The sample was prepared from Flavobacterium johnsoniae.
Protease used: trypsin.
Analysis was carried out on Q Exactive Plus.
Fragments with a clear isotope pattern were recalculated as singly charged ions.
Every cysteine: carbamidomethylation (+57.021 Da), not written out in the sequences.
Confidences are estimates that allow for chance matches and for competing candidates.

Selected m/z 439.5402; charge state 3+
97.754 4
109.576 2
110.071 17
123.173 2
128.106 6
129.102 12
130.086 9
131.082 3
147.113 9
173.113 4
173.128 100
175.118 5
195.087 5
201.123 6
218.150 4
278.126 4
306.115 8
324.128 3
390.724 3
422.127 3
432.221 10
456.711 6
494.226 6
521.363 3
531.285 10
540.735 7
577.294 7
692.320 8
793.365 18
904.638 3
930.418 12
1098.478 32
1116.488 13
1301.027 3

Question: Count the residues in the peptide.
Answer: 13 residues.

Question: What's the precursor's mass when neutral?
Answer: Neutral mass = 3 × (m/z − 1.00728) = 1315.599 Da.

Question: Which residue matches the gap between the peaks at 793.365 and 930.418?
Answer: The gap amounts to 137.053; the matching residue is histidine (H) at residue mass 137.059.

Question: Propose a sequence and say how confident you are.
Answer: SIEGHTDNTGSAK (prob. 99%)

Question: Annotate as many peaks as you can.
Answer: 173.128 = a2+, 1098.478 = y11-H2O+, 793.365 = y8+, 110.071 = H immonium, 1116.488 = y11+, 930.418 = y9+, 129.102 = y1-H2O+, 147.113 = y1+, 130.086 = y1-NH3+, 692.320 = y7+, 577.294 = y6+, 494.226 = y10++, 456.711 = y9-H2O++, 201.123 = b2+, 195.087 = int(GH), 218.150 = y2+, 324.128 = int(EGH)